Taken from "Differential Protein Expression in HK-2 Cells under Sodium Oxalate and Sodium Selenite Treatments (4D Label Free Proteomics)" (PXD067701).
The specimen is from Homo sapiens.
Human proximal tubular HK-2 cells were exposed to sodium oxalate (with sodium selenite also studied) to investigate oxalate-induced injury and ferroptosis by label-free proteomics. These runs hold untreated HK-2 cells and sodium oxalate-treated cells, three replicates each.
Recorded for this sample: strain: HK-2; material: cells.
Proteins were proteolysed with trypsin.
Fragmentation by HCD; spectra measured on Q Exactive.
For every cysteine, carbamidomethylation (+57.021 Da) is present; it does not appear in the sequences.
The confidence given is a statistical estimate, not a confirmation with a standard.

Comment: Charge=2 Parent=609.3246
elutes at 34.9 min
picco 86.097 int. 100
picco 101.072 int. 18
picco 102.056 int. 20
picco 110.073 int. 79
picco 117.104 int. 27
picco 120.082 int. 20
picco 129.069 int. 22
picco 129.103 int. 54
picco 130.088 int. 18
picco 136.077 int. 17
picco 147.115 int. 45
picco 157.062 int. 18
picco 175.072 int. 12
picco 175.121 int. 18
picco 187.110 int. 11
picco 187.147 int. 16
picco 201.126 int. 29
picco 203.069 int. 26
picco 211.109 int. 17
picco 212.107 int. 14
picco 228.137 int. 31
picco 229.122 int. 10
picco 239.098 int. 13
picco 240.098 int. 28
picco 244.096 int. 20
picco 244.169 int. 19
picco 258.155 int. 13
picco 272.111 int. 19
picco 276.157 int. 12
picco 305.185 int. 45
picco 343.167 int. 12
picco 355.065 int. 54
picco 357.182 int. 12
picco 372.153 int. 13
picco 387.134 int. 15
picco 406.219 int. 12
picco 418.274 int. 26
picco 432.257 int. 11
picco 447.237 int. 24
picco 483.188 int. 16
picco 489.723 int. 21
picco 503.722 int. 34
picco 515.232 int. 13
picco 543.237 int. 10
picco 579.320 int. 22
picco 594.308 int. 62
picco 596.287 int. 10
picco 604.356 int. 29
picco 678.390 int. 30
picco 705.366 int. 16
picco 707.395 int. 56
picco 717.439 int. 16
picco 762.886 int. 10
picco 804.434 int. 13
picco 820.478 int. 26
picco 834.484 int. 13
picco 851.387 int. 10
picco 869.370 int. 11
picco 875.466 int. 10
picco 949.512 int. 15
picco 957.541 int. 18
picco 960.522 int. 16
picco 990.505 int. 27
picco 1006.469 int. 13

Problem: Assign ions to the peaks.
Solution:
- immonium L/I, 86.097
- immonium Q, 101.072
- y1-H2O, 129.103
- y1-NH3, 130.088
- y1, 147.115
- b2-NH3, 211.109
- b2, 228.137
- b3, 343.167
- AVDA internal, 357.182
- y3, 406.219
- y6, 705.366
- y7, 804.434
- y8, 875.466
- y9, 990.505

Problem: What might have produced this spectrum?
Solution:
1. VQDAVDALMQK [confident]

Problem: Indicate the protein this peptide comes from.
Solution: Ran GTPase-activating protein 1 (RANGAP1, P46060), residues 490 to 500.